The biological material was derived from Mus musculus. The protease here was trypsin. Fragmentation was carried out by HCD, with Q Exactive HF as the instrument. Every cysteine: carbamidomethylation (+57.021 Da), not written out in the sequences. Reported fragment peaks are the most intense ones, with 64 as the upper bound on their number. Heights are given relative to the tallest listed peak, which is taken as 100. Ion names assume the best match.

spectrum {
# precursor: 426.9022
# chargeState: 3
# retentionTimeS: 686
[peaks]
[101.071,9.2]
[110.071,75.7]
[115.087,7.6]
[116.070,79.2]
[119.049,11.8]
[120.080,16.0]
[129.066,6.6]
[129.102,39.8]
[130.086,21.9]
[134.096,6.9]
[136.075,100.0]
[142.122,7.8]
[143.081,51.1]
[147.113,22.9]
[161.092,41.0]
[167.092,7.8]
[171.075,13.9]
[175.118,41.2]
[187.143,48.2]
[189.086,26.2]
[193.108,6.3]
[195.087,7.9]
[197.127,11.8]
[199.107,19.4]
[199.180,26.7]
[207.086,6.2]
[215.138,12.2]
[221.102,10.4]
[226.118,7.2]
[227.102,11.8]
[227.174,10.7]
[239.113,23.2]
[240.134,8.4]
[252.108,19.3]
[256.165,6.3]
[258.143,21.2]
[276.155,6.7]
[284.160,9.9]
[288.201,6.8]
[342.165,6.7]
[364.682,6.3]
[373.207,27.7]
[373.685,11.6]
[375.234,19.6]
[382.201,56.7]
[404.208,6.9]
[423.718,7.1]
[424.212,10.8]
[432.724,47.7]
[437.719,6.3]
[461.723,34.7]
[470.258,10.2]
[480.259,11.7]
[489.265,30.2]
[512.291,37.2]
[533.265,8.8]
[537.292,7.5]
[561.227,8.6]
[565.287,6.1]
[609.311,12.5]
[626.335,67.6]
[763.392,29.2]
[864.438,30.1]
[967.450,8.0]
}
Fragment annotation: y1 +R 175.118 | y2 +L 288.201 | y3 +S 375.234 | y4 +H 512.291 | y5 +N 626.335 | y6 +H 763.392 | y6^2+ 382.201 | y7 +T 864.438 | y7^2+ 432.724 | y8^2+ +L 489.265 | b2 +ST 189.086 | y5-NH3 609.311 | y6-NH3^2+ 373.685 | y7-H2O^2+ 423.718 | y7-NH3^2+ 424.212 | y8-H2O^2+ 480.259 | y9-NH3^2+ 537.292 | b2-H2O 171.075 | b3-H2O 284.160 | a2 161.092 | internal TI-CO 187.143 | internal TI-H2O 197.127 | internal IL-CO 199.180 | internal TI 215.138 | internal TH-H2O 221.102 | internal IL 227.174 | internal TH 239.113 | internal HN 252.108 | immonium H 110.071
Suggested sequence: STILTHNHSLR
Match probability: 0.99
Modifications: none
Formula: C54H91N19O17
Intensity explained: 55%
Bonds covered: 9 of 10
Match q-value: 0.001
Organism: Mus musculus
Observed mass: 1277.685 Da
Cleavage: one end was not made by the enzyme